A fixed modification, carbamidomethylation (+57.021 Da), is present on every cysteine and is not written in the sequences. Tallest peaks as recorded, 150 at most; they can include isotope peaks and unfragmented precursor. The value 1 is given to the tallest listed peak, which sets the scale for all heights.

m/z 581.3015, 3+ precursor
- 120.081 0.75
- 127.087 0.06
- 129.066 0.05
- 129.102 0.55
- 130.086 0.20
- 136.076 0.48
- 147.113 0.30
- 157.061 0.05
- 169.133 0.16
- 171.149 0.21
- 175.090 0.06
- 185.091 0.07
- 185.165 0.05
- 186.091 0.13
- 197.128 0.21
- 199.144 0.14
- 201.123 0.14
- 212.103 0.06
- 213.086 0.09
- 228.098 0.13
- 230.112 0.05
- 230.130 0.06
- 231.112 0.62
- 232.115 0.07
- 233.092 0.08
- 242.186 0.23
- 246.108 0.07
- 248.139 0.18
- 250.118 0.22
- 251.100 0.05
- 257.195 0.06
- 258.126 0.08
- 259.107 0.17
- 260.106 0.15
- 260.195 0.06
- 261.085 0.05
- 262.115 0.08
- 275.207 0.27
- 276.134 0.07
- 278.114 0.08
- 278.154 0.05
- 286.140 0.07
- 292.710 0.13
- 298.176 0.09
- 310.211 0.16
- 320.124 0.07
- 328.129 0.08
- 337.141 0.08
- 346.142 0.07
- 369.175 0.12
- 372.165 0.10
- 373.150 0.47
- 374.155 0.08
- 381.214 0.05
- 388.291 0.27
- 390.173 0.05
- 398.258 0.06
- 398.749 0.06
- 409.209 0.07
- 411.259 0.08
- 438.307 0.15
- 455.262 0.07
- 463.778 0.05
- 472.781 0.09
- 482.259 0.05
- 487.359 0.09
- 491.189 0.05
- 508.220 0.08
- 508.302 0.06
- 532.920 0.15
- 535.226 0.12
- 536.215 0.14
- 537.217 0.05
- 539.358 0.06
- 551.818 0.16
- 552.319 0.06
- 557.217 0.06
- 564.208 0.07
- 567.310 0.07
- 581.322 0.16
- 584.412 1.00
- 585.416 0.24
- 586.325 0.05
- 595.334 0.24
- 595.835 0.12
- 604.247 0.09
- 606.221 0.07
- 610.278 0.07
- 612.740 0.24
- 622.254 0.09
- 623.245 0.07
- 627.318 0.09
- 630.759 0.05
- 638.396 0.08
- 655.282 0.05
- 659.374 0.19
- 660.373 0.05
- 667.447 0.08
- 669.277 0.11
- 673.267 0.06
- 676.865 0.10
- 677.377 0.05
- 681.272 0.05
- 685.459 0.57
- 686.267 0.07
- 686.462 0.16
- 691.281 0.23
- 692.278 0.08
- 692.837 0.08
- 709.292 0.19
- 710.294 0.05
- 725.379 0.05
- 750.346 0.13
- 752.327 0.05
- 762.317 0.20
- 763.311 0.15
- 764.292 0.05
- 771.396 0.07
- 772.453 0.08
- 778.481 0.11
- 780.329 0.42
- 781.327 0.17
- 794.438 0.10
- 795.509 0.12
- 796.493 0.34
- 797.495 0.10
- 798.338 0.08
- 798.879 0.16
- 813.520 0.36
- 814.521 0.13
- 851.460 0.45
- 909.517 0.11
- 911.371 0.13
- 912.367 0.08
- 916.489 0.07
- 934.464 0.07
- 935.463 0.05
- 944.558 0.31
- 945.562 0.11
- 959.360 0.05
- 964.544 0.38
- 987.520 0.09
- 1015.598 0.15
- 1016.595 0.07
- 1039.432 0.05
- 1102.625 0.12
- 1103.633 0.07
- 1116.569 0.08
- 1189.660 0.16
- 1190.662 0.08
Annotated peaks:
147.113 y1+ +K
275.207 y2+ +K
388.291 y3+ +L
487.359 y4+ +V
584.412 y5+ +P
292.710 y5++
685.459 y6+ +T
813.520 y7+ +Q
944.558 y8+ +M
472.781 y8++
1015.598 y9+ +A
508.302 y9++
1102.625 y10+ +S
551.818 y10++
1189.660 y11+ +S
595.334 y11++
676.865 y12++ +Y
276.134 b2+ +QF
390.173 b3+ +N
798.338 b7+
129.102 y1-H2O+
130.086 y1-NH3+
257.195 y2-H2O+
667.447 y6-H2O+
795.509 y7-H2O+
796.493 y7-NH3+
398.258 y7-H2O++
398.749 y7-NH3++
463.778 y8-H2O++
586.325 y11-H2O++
725.379 y13-NH3++
258.126 b2-H2O+
259.107 b2-NH3+
372.165 b3-H2O+
373.150 b3-NH3+
535.226 b4-H2O+
536.215 b4-NH3+
623.245 b5-NH3+
709.292 b6-H2O+
780.329 b7-H2O+
911.371 b8-H2O+
1039.432 b9-H2O+
248.139 a2+
169.133 int PV-CO
197.128 int PV
212.103 int QT-H2O
228.098 int SSA-H2O
230.112 int QT
242.186 int LK
246.108 int SSA
250.118 int NY-CO
260.106 int MQ
278.114 int NY
298.176 int TPV
310.211 int PVL
411.259 int TPVL
438.307 int PVLK
120.081 imm. F
136.076 imm. Y
374.155 b3-NH3+ 13C
537.217 b4-NH3+ 13C
552.319 y10++ 13C
585.416 y5+ 13C
595.835 y11++ 13C
686.462 y6+ 13C
710.294 b6-H2O+ 13C
781.327 b7-H2O+ 13C
797.495 y7-NH3+ 13C
814.521 y7+ 13C
912.367 b8-H2O+ 13C
945.562 y8+ 13C
1016.595 y9+ 13C
1103.633 y10+ 13C
1190.662 y11+ 13C
Suggested sequence: QFNYSSAMQTPVLKK
P(correct): 99%
Mods: none; Formula: C78H124N20O23S; Calculated monoisotopic mass: 1740.8869 Da; Matched intensity: 62%; Bonds covered: 13 of 14; Protein's organism: Segatella baroniae
Probably mixed in: FPDMHEAYDHQLIK (3+, m/z 581.94): y2+ 260.195, y5+ 638.396, y7+ 916.489, y8+ 987.520, y9+ 1116.569

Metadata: Taxonomy: Segatella baroniae B14. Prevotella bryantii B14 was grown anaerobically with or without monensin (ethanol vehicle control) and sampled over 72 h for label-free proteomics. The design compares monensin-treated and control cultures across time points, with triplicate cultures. Conditions of this sample: strain: B14; material: cells; medium: M2-B. Protein digestion was performed with trypsin. Measured on Q Exactive HF (HCD).